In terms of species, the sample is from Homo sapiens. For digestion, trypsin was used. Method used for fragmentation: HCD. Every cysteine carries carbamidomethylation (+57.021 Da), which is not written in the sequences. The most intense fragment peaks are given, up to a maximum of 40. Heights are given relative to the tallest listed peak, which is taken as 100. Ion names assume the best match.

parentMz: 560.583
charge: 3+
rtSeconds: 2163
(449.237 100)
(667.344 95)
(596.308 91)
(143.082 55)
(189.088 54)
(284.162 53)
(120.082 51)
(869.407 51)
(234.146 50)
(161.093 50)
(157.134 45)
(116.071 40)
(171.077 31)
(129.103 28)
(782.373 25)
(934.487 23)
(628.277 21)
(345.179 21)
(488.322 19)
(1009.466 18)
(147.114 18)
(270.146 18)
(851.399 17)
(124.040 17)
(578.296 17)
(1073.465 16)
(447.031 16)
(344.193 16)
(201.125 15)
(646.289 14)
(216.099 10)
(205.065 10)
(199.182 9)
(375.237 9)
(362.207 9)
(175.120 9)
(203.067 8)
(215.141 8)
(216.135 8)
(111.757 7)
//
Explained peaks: 147.114 is y1+, 234.146 is y2+, 362.207 is y3+, 449.237 is y4+, 596.308 is y5+, 667.344 is y6+, 782.373 is y7+, 869.407 is y8+, 1073.465 is y10+, 189.088 is b2+, 129.103 is y1-H2O+, 216.135 is y2-H2O+, 344.193 is y3-H2O+, 345.179 is y3-NH3+, 578.296 is y5-H2O+, 851.399 is y8-H2O+, 1009.466 is y10-CH4SO+, 171.077 is b2-H2O+, 284.162 is b3-H2O+, 646.289 is b7-H2O+, 161.093 is a2+, 201.125 is internal-LS, 203.067 is internal-SD, 205.065 is internal-GM[Oxidation], 215.141 is internal-TL, 216.099 is internal-SQ, 120.082 is immonium F
Match: STLSSMGM[Oxidation]SDAFSQSK, probability 95%
Mods: oxidation on M8 | Calculated mass: 1678.7178 Da | Explained intensity: 75% | Backbone bonds with an ion: 10 of 15 | From protein: Serpin B10 (SERPINB10, P48595) | Protein positions: 304-319 | Neutral mass: 1678.727 Da